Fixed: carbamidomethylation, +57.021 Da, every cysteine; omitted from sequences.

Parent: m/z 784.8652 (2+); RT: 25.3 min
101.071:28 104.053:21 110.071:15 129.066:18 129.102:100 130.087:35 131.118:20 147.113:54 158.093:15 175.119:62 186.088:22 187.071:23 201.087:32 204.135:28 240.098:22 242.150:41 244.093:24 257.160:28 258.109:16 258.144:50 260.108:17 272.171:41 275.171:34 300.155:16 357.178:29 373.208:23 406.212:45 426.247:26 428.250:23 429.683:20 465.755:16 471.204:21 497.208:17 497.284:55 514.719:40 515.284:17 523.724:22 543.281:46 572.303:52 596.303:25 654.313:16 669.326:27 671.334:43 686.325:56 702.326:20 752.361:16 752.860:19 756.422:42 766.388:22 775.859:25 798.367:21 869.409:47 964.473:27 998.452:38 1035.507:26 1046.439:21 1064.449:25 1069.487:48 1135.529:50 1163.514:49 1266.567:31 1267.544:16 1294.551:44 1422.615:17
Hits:
* RDASEETSTSVMQK [90%]
Modifications: none
Molecular formula: C61H105N19O27S
Calculated mass: 1567.7148 Da
Bonds covered: 4 of 13
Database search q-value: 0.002
Protein's organism: Homo sapiens
Measured neutral mass: 1567.716 Da
Residues whose order the peaks leave open: R1-S10
Peak annotations:
101.071 28 immonium Q
104.053 21 immonium M
110.071 15 ?
129.066 18 ?
129.102 100 y1-18
130.087 35 y1-17
131.118 20 ?
147.113 54 y1
158.093 15 ?
175.119 62 ?
186.088 22 ?
187.071 23 ?
201.087 32 ?
204.135 28 ?
240.098 22 ?
242.150 41 ?
244.093 24 ?
257.160 28 y2-18
258.109 16 ?
258.144 50 y2-17
260.108 17 ?
272.171 41 ?
275.171 34 y2
300.155 16 ?
357.178 29 ?
373.208 23 ?
406.212 45 y3
426.247 26 ?
428.250 23 ?
429.683 20 b8-18^2
465.755 16 ?
471.204 21 ?
497.208 17 ?
497.284 55 ?
514.719 40 ?
515.284 17 ?
523.724 22 b10-18^2
543.281 46 ?
572.303 52 ?
596.303 25 ?
654.313 16 ?
669.326 27 ?
671.334 43 ?
686.325 56 ?
702.326 20 ?
752.361 16 ?
752.860 19 ?
756.422 42 ?
766.388 22 ?
775.859 25 prec-18^2
798.367 21 ?
869.409 47 ?
964.473 27 ?
998.452 38 ?
1035.507 26 ?
1046.439 21 b10-18
1064.449 25 b10
1069.487 48 ?
1135.529 50 a11
1163.514 49 b11
1266.567 31 a12
1267.544 16 ?
1294.551 44 b12
1422.615 17 b13
Probably co-isolated: GEAGGQAEAEGDAPGPR (2+), giving 175.12 (y1); 187.07 (b2); 258.11 (b3); 272.17 (y2); 426.25 (y4); 497.28 (y5); 669.33 (y7); 869.41 (y9); 998.45 (y10); 1069.49 (y11)

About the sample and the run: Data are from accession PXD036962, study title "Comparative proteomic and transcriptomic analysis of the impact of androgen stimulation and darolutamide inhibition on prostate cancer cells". The sample derives from Homo sapiens. Conditions of this sample: strain: VCaP; material: prostate cancer cell line. The enzyme used for digestion was trypsin. Instrument: Q Exactive Plus (fragmentation by HCD).